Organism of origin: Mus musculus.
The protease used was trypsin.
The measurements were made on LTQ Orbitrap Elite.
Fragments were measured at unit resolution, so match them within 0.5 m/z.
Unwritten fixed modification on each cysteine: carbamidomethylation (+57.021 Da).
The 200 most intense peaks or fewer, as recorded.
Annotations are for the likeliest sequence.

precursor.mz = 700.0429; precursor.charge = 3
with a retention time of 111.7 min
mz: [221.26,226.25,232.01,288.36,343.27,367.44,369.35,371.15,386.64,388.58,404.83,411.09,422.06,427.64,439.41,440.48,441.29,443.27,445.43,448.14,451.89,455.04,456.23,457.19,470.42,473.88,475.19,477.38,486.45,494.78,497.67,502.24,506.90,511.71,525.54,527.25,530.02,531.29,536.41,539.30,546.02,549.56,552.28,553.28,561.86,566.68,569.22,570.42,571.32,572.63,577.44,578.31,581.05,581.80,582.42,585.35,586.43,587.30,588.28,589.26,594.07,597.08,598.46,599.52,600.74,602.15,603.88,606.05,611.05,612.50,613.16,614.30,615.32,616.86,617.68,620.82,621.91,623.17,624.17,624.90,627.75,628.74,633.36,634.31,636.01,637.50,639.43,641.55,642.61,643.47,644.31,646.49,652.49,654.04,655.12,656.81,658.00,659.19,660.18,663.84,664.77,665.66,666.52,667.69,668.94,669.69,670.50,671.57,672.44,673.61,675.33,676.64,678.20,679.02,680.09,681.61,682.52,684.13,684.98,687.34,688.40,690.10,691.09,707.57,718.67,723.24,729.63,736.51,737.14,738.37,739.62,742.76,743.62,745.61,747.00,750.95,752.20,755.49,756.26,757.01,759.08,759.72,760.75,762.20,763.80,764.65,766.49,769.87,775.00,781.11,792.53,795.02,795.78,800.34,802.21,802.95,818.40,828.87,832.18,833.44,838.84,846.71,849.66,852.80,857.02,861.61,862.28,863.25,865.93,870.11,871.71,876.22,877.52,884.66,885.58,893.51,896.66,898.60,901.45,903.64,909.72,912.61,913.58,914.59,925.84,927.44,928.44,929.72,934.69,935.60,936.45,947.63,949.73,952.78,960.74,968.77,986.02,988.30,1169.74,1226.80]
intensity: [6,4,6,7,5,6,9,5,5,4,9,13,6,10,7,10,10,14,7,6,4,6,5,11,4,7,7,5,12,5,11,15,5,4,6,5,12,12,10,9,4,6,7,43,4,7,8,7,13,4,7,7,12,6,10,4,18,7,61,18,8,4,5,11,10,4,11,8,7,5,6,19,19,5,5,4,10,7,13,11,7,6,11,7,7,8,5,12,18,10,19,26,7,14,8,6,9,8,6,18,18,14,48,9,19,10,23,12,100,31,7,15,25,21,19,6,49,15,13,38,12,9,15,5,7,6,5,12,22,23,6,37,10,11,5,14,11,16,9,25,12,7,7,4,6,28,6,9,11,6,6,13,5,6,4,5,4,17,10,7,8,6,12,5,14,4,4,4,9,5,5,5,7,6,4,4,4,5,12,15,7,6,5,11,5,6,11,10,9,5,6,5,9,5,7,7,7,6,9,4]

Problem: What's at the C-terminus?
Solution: Arginine (R).

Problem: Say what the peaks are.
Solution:
m/z 672.44: y13++
m/z 588.28: y6+
m/z 553.28: b5-H2O+
m/z 764.65: y15++
m/z 670.50: b13++
m/z 738.37: b7-NH3+
m/z 589.26: y6+ isotope
m/z 586.43: y11++
m/z 755.49: b7+
m/z 571.32: b5+ or y6-NH3+
m/z 530.02: y10++
m/z 531.29: y5+
m/z 621.91: y12++
m/z 1169.74: b11+
m/z 927.44: b9+

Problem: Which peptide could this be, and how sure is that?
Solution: EVENVAITALEGLK[+43.0058]GDLAGR
Confidence: 85%

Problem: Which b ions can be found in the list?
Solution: b7, b9, b11 and b13.

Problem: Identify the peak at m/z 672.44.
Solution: The m/z 672.44 peak is y13++, meaning the last 13 residues (TALEGLKGDLAGR), charge 2+.